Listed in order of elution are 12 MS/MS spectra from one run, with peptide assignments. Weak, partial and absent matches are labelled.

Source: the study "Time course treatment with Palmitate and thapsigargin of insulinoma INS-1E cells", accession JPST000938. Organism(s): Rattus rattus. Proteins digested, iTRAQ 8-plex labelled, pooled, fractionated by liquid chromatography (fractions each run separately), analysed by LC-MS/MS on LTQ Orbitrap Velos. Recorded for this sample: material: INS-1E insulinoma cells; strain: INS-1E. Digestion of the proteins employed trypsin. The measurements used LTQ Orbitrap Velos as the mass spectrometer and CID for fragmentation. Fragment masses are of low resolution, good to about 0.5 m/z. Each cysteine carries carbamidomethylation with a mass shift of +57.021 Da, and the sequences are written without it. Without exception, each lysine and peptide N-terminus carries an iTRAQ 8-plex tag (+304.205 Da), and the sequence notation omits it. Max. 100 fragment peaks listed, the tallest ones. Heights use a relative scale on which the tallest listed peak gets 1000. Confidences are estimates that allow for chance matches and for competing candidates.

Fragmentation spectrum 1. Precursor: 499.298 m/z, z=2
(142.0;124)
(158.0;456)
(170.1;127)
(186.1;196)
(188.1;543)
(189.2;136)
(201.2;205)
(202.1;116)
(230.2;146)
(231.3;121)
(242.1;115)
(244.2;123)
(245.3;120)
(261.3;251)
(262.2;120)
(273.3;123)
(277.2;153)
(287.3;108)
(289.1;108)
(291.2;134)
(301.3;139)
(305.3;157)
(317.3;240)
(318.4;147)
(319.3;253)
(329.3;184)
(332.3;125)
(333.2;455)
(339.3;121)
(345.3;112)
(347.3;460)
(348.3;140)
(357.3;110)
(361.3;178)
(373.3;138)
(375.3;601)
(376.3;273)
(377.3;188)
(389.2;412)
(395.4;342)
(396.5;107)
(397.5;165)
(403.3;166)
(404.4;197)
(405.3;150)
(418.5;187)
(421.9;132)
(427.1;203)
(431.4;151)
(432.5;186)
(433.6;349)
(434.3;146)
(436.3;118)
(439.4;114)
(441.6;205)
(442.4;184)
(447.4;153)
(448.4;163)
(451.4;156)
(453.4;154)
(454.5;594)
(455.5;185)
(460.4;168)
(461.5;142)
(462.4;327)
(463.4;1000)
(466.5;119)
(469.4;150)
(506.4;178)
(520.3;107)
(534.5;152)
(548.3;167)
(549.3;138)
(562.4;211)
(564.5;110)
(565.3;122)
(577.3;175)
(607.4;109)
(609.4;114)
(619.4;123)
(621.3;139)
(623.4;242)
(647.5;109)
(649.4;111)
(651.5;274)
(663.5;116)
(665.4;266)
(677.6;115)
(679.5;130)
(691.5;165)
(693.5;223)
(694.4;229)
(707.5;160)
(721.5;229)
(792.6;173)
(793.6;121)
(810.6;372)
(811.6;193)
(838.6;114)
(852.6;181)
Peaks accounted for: none
Peptide: unknown

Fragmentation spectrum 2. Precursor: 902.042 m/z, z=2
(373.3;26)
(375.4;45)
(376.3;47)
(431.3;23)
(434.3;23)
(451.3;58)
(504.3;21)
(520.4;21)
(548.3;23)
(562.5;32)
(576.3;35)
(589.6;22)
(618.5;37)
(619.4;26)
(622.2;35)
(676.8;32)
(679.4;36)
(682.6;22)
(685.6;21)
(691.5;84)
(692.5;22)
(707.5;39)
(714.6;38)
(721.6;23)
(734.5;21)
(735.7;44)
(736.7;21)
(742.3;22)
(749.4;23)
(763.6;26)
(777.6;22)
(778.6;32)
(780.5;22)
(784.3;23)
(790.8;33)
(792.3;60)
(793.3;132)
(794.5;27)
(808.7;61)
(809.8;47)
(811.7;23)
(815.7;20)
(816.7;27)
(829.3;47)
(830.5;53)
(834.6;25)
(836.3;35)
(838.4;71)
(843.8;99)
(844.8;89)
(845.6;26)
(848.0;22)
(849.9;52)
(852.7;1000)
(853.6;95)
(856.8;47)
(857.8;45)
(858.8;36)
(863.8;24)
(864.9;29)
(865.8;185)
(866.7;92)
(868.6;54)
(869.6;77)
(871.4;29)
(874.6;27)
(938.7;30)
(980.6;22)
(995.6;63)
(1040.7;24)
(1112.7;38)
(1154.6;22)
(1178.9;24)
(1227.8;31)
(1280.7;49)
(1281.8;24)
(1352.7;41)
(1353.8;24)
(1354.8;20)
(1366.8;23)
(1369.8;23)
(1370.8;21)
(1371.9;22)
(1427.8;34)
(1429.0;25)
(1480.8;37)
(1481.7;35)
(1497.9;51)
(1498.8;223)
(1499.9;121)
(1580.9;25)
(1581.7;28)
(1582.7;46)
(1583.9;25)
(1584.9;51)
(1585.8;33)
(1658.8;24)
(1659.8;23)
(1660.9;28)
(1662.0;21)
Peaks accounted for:
451.3,y1
938.7,y6
995.6,y7
376.3,b1
808.7,b2
865.8,b3
1178.9,b6
1352.7,b8
520.4,y2-H2O
866.7,b3 iso1
1353.8,b8 iso1
Peptide: AKGPSESSK (prob. 90%)
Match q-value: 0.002

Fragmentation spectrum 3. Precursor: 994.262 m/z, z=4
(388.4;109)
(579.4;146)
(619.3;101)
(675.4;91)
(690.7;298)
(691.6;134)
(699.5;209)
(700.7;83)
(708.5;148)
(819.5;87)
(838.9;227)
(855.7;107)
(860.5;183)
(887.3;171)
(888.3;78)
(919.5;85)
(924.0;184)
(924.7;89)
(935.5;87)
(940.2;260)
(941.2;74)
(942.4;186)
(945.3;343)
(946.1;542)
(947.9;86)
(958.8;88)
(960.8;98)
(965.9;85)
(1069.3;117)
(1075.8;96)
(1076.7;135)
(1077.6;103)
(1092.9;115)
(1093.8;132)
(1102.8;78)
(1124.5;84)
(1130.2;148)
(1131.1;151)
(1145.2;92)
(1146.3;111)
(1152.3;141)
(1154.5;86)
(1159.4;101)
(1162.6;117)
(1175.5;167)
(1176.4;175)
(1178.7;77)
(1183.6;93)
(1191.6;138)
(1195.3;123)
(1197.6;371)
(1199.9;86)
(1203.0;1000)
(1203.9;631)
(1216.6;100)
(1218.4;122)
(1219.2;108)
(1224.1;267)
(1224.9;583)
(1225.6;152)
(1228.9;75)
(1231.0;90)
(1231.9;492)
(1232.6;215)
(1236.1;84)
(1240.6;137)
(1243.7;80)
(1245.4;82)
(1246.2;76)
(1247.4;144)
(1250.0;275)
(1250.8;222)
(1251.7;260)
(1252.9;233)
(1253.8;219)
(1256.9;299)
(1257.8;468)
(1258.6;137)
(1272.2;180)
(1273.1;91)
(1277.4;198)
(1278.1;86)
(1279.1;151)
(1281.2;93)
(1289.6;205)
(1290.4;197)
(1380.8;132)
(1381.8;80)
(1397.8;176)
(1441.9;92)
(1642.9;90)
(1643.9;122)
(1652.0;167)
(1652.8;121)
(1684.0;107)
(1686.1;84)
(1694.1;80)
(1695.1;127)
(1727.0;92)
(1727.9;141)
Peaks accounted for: none
Peptide: not identified

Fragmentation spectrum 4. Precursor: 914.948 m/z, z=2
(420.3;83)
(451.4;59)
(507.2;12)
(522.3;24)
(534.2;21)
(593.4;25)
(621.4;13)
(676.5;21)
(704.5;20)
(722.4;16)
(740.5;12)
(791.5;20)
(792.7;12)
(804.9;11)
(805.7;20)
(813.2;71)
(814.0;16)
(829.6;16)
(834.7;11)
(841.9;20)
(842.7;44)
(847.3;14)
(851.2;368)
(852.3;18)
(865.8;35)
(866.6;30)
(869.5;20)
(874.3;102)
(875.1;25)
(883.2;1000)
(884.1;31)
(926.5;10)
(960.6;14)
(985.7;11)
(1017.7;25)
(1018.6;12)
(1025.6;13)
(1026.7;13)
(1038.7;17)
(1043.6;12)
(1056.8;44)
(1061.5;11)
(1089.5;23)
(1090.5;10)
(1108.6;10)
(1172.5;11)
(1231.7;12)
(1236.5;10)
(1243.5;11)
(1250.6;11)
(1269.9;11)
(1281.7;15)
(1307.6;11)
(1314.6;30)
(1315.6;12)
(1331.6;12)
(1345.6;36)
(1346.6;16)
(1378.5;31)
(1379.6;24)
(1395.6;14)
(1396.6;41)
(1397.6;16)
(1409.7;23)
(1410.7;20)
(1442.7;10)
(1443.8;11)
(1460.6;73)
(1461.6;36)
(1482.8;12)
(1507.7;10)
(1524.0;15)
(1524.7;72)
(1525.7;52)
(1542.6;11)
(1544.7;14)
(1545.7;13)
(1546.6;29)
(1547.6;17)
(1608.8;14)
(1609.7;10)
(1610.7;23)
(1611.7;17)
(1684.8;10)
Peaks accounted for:
451.4,y1
522.3,y2
1409.7,y10
420.3,b1
534.2,b2
1089.5,b7
1378.5,b10
851.2,b5-H2O
1379.6,b10 iso1
1410.7,y10 iso1
Peptide: DNSTM(+15.99)GYM(+15.99)AAK (prob. 99%)
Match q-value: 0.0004

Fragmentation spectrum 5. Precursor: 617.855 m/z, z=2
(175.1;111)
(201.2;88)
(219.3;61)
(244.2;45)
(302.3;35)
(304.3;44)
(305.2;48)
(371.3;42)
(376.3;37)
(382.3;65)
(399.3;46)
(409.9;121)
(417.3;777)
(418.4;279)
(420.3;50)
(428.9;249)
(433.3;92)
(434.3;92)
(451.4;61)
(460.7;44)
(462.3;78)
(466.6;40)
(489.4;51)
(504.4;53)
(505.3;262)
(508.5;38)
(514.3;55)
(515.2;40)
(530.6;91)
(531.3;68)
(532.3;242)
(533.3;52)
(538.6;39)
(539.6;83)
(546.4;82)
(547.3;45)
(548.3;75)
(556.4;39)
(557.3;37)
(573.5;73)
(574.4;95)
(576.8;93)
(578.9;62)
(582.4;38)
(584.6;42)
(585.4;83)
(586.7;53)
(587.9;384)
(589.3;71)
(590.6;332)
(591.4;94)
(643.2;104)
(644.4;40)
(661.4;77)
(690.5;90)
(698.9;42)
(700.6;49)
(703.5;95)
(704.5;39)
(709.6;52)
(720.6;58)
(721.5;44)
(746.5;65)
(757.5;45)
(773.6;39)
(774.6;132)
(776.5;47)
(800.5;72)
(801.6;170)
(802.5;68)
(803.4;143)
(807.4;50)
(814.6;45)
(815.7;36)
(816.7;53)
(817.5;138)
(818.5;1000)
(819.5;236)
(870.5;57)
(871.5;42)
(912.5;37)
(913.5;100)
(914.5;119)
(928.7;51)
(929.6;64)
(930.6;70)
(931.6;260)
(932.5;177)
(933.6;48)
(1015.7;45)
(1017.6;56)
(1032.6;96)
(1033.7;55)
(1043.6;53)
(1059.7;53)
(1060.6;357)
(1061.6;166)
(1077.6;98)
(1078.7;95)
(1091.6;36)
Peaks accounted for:
175.1,y1
304.3,y2
417.3,y3
532.3,y4
661.4,y5
817.5,y6
418.4,b1
574.4,b2
703.5,b3
818.5,b4
931.6,b5
1060.6,b6
399.3,y3-H2O
514.3,y4-H2O
556.4,b2-H2O
801.6,b4-NH3
913.5,b5-H2O
914.5,b5-NH3
1043.6,b6-NH3
546.4,a2
1032.6,a6
533.3,y4 iso1
704.5,b3 iso1
802.5,b4-NH3 iso1
819.5,b4 iso1
932.5,b5 iso1
1061.6,b6 iso1
Peptide: LREDLER (prob. 85%)
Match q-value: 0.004

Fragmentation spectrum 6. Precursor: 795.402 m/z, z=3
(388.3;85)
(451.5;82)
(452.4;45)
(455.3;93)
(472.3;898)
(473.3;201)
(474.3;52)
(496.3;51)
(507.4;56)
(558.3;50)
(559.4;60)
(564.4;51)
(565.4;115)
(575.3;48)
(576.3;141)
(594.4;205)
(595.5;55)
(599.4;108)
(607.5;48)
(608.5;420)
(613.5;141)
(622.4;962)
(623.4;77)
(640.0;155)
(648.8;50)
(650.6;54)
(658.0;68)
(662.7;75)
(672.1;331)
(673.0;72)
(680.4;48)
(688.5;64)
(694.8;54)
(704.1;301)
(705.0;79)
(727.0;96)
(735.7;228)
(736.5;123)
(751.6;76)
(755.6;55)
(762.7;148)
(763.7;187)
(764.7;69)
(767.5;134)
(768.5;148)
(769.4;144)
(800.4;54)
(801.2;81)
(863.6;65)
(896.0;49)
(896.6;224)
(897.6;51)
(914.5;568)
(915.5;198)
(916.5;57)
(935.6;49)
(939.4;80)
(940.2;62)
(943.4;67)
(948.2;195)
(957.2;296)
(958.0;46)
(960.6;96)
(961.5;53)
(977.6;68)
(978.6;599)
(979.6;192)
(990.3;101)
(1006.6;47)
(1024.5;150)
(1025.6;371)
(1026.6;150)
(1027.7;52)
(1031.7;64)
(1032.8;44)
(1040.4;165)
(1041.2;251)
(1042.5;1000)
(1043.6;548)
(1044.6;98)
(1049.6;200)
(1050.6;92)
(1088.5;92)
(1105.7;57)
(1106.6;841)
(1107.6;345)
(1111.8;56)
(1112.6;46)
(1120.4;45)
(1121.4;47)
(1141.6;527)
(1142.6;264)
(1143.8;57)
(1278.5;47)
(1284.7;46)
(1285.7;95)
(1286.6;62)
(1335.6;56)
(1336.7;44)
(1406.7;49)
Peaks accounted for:
472.3,y4
688.5,y6
914.5,y8
1042.5,y9
1141.6,y10
640.0,y11++
1406.7,y13
704.1,y13++
565.4,y16+++
896.0,y17++
939.4,y18++
990.3,y19++
507.4,b2
594.4,b3
863.6,b6
978.6,b7
1049.6,b8
1106.6,b9
622.4,b10++
672.1,b11++
957.2,b16++
1105.7,b19++
455.3,y4-NH3
767.5,y7-H2O
768.5,y7-NH3
1024.5,y9-H2O
1025.6,y9-NH3
576.3,b3-H2O
960.6,b7-H2O
1088.5,b9-H2O
613.5,b10-H2O++
727.0,b12-H2O++
948.2,b16-H2O++
473.3,y4 iso1
595.5,b3 iso1
915.5,y8 iso1
961.5,b7-H2O iso1
979.6,b7 iso1
1026.6,y9-NH3 iso1
1043.6,y9 iso1
1050.6,b8 iso1
1107.6,b9 iso1
1142.6,y10 iso1
Peptide: TTSPATDAGHVQEPSEPSLR (prob. 99%)
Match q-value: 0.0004

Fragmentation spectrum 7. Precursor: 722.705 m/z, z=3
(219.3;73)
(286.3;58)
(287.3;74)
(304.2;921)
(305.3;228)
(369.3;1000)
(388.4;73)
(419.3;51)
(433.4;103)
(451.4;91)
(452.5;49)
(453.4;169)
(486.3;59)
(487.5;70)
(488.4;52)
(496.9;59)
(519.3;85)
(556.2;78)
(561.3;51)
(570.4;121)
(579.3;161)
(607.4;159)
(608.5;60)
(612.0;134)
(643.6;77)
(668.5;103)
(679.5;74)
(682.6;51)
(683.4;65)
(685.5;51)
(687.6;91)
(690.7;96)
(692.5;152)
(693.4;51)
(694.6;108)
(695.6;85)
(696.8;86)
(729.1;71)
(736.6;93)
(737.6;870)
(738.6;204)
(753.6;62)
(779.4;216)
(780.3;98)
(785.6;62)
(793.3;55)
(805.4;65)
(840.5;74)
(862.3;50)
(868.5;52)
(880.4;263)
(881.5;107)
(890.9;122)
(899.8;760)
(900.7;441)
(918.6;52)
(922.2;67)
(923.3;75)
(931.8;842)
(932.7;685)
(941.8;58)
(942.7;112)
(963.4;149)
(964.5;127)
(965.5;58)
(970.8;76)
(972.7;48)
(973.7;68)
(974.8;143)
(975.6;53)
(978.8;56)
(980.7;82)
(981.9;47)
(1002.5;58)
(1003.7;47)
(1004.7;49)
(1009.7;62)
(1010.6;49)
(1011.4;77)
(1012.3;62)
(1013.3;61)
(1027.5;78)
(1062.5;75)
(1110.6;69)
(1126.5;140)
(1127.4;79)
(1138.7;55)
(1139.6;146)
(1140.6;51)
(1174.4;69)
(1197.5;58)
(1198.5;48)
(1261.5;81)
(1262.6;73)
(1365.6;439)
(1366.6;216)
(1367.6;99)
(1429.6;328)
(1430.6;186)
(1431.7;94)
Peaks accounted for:
304.2,y2
419.3,y3
579.3,y4
692.5,y5
779.4,y6
880.4,y7
1027.5,y8
1174.4,y9
1261.5,y10
1429.6,y12
737.6,b1
369.3,b1++
453.4,b3++
496.9,b4++
1139.6,b5
570.4,b5++
694.6,b7++
931.8,b11++
286.3,y2-H2O
974.8,b4-H2O
693.4,y5 iso1
738.6,b1 iso1
780.3,y6 iso1
881.5,y7 iso1
1140.6,b5 iso1
1262.6,y10 iso1
1430.6,y12 iso1
Peptide: KPASFM(+15.99)TSICDER (prob. 99%)
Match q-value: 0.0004

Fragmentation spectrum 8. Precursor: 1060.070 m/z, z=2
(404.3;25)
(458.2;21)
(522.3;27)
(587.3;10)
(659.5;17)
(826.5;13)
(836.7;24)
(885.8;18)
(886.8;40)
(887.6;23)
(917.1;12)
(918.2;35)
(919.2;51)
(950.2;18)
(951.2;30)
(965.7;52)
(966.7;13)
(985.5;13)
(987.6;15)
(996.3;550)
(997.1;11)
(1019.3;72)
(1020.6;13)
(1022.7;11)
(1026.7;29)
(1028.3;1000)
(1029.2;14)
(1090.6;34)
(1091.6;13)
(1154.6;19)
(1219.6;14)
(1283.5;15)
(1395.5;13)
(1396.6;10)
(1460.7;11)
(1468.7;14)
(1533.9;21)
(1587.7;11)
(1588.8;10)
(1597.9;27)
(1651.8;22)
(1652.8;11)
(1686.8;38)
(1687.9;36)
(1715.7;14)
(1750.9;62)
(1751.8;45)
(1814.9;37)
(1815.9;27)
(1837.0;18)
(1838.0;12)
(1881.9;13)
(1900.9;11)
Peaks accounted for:
522.3,y4
404.3,b1
836.7,b2
965.7,b3
1022.7,b4
1597.9,b9
1651.8,b10-NH3
966.7,b3 iso1
1652.8,b10-NH3 iso1
Peptide: VKEGM(+15.99)SIVEAM(+15.99)ER (prob. 90%)
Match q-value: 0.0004

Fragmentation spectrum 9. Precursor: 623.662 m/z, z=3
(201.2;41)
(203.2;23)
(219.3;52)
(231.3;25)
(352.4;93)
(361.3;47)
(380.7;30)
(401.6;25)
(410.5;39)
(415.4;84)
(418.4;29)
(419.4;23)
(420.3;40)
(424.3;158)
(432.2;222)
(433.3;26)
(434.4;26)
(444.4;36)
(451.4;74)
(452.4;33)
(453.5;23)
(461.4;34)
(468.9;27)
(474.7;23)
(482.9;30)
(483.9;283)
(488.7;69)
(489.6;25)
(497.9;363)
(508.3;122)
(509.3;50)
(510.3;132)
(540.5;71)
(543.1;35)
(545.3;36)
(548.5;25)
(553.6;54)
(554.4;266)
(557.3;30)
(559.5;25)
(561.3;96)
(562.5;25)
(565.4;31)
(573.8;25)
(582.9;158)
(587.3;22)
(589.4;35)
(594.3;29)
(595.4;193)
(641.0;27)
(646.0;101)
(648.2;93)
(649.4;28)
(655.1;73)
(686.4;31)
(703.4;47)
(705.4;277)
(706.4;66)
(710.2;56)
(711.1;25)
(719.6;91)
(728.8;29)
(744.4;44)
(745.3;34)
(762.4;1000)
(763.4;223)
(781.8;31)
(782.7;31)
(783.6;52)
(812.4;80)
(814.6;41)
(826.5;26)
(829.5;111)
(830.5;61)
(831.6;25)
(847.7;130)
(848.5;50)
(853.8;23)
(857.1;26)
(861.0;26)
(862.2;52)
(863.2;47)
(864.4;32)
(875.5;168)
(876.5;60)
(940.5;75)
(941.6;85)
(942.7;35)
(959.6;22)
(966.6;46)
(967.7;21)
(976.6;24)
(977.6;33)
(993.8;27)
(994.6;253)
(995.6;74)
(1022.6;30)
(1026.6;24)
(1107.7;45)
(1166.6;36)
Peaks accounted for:
432.2,y4
561.3,y5
705.4,y7
762.4,y8
875.5,y9
1022.6,y10
1166.6,y12
461.4,b1
703.4,b3
352.4,b3++
847.7,b5
424.3,b5++
994.6,b6
497.9,b6++
1107.7,b7
554.4,b7++
582.9,b8++
719.6,b11++
686.4,b3-NH3
829.5,b5-H2O
977.6,b6-NH3
646.0,b10-H2O++
648.2,y6 or y13++
706.4,y7 iso1
763.4,y8 iso1
848.5,b5 iso1
876.5,y9 iso1
995.6,b6 iso1
Peptide: RLEGSFLGGSEAGER (prob. 99%)
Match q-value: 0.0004

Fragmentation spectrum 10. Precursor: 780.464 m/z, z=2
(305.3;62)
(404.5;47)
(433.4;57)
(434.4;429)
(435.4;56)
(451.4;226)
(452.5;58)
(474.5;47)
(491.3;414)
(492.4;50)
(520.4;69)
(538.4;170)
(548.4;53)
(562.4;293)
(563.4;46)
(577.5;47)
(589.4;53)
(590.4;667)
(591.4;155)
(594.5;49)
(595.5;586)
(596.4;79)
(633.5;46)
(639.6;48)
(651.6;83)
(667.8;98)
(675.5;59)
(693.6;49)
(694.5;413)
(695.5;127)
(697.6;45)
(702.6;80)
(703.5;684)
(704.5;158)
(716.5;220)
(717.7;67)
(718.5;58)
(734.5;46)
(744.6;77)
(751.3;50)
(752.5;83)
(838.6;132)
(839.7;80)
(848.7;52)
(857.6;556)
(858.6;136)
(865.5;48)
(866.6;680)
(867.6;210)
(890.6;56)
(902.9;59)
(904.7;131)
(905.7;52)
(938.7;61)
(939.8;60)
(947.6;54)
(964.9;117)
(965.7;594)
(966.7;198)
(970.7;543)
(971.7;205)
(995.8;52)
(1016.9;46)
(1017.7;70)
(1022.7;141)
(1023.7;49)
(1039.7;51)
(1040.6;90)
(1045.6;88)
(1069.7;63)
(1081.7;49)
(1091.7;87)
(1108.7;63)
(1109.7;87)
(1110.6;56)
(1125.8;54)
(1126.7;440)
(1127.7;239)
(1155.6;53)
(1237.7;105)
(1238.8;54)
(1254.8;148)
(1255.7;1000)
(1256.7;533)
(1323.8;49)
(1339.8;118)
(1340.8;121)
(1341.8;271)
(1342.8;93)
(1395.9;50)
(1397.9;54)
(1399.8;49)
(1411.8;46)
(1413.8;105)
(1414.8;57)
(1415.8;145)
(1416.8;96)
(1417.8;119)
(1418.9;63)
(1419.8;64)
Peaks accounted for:
451.4,y1
538.4,y2
595.5,y3
694.5,y4
857.6,y5
970.7,y6
1069.7,y7
1126.7,y8
434.4,b1
491.3,b2
590.4,b3
703.5,b4
866.6,b5
965.7,b6
1022.7,b7
1109.7,b8
433.4,y1-H2O
520.4,y2-H2O
577.5,y3-H2O
1108.7,y8-H2O
848.7,b5-H2O
947.6,b6-H2O
1091.7,b8-H2O
562.4,a3
675.5,a4
838.6,a5
1081.7,a8
435.4,b1 iso1
452.5,y1 iso1
492.4,b2 iso1
591.4,b3 iso1
596.4,y3 iso1
695.5,y4 iso1
704.5,b4 iso1
858.6,y5 iso1
867.6,b5 iso1
966.7,b6 iso1
971.7,y6 iso1
1023.7,b7 iso1
1110.6,b8 iso1
1127.7,y8 iso1
Peptide: EGVLYVGSK (prob. 99%)
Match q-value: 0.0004

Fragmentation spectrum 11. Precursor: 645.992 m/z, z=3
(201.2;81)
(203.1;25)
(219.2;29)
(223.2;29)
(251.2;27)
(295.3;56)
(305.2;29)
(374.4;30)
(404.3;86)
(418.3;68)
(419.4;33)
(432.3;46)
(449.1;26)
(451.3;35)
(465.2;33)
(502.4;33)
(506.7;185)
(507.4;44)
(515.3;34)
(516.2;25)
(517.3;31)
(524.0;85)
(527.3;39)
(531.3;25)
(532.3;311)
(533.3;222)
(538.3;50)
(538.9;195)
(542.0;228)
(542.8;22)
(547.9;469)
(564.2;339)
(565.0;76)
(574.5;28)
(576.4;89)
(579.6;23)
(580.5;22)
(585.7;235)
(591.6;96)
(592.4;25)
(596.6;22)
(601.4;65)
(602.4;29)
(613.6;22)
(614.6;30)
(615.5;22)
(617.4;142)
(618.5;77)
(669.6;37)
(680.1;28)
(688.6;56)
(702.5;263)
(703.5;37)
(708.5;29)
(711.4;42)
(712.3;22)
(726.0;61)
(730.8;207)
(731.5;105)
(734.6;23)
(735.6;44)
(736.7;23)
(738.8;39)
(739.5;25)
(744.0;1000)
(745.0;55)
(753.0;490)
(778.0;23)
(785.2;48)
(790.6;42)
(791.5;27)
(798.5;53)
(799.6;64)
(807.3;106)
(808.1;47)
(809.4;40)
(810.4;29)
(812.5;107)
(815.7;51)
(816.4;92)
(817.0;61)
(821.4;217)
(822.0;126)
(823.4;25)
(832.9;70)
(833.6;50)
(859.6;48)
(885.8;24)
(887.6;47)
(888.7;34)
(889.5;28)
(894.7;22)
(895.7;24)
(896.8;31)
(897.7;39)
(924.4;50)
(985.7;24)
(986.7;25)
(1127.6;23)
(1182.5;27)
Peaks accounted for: none
Peptide: no confident match

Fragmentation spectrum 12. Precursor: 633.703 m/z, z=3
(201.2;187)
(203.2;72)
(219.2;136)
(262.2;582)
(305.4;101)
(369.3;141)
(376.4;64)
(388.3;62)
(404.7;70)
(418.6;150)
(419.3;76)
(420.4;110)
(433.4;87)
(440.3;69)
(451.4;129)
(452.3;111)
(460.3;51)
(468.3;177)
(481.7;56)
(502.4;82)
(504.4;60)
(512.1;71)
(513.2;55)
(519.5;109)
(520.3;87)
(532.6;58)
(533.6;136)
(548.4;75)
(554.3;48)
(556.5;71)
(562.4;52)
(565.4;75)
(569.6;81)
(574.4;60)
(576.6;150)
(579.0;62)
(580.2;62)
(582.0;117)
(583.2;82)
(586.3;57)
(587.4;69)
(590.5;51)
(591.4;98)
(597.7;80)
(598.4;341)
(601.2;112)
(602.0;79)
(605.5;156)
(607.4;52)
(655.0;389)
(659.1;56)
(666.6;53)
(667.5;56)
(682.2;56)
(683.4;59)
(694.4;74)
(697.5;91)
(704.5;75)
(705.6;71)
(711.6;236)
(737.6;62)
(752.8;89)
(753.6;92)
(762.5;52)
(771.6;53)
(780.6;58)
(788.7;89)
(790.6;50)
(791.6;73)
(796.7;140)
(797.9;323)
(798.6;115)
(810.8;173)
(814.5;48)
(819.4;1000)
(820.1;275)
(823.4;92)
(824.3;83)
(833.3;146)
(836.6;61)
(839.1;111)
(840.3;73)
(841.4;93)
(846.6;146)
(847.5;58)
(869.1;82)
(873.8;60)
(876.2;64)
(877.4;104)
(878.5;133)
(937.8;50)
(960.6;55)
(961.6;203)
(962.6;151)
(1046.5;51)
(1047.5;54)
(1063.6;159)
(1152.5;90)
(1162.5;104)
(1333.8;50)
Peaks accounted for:
262.2,y2
591.4,y5
704.5,y6
833.3,y7
1063.6,y9
532.6,y9++
1162.5,y10
582.0,y10++
737.6,b1
369.3,b1++
836.6,b2
937.8,b3
598.4,b5++
655.0,b6++
711.6,b7++
819.4,b9++
460.3,y4-H2O
Peptide: KVTEELLTDSR (prob. 99%)
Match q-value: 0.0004